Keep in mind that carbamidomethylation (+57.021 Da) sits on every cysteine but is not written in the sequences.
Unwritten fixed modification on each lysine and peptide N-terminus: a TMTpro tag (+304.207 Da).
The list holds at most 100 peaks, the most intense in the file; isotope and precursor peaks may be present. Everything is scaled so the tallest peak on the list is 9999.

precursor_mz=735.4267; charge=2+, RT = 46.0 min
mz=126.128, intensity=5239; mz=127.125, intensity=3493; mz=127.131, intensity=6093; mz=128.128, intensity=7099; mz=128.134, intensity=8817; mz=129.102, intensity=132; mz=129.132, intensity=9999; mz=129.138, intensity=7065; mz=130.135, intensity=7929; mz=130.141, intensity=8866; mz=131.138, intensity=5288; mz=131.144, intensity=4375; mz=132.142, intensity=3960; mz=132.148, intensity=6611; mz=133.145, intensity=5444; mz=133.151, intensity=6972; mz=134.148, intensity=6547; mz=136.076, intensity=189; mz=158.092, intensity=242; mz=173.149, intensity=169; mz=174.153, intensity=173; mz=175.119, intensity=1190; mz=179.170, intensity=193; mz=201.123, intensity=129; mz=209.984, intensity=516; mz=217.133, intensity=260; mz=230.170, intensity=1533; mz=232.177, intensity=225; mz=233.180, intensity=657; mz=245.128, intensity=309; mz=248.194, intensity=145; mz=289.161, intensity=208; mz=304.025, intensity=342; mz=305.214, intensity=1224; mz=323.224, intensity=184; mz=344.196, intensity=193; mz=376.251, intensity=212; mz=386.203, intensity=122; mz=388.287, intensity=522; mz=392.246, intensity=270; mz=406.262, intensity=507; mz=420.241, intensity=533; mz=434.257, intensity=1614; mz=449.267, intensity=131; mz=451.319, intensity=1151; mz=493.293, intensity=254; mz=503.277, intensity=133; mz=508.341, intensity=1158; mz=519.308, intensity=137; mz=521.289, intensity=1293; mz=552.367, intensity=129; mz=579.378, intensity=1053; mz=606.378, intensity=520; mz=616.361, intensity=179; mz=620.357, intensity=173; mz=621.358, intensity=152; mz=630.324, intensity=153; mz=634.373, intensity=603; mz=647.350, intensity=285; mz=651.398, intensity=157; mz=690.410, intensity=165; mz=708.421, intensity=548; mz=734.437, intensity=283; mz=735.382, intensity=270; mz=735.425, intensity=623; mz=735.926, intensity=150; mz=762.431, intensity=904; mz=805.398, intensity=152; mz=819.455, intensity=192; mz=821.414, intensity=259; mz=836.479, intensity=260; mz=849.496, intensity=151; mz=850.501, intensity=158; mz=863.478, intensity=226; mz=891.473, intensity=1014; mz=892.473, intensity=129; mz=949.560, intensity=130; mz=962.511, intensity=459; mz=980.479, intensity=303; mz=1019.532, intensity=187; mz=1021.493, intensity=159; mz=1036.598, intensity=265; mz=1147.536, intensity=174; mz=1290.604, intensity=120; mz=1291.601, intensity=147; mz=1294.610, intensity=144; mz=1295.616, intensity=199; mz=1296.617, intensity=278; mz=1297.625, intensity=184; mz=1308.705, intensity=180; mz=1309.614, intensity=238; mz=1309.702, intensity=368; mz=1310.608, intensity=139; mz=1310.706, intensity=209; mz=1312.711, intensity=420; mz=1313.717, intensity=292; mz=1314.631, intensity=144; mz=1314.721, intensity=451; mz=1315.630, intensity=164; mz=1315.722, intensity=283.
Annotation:
451.32 y1 +K
508.34 y2 +G
579.38 y3 +A
708.42 y4 +E
836.48 y5 +Q
949.56 y6 +L
1036.60 y7 +S
434.26 b1 +E
521.29 b2 +S
634.37 b3 +L
762.43 b4 +Q
891.47 b5 +E
962.51 b6 +A
1019.53 b7 +G
690.41 y4-H2O
819.46 y5-NH3
503.28 b2-H2O
616.36 b3-H2O
406.26 a1
493.29 a2
606.38 a3
734.44 a4
863.48 a5
735.43 parent²⁺
201.12 internal SL
305.21 tag ion
126.13 reporter
127.13 reporter
127.13 reporter
128.13 reporter
128.13 reporter
129.13 reporter
129.14 reporter
130.14 reporter
130.14 reporter
131.14 reporter
131.14 reporter
132.14 reporter
132.15 reporter
133.15 reporter
133.15 reporter
134.15 reporter
735.93 parent²⁺ iso1
892.47 b5 iso1
Proposed peptides:
  ESLQEAGK (99%)
Mods: only the fixed ones
Mass error: +0.4 ppm
Intensity explained: 89%
Bonds covered: 7 of 7
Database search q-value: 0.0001
Organism: Rattus norvegicus
Observed mass: 1468.839 Da

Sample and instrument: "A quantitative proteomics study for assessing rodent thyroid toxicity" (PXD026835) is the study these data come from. The material is from Rattus norvegicus. Tissue lysed in RIPA buffer with inhibitors; SP3 digestion with trypsin; TMTpro 16-plex labelling; two fractions; nano-LC (UltiMate 3000, NanoMate ESI) on Q Exactive HF, top-15 data-dependent acquisition. The sample: strain: Wistar (RjHan:WI), male; material: liver; fraction: 2. The proteins had been digested by trypsin. How were the spectra acquired? On Q Exactive HF, using HCD.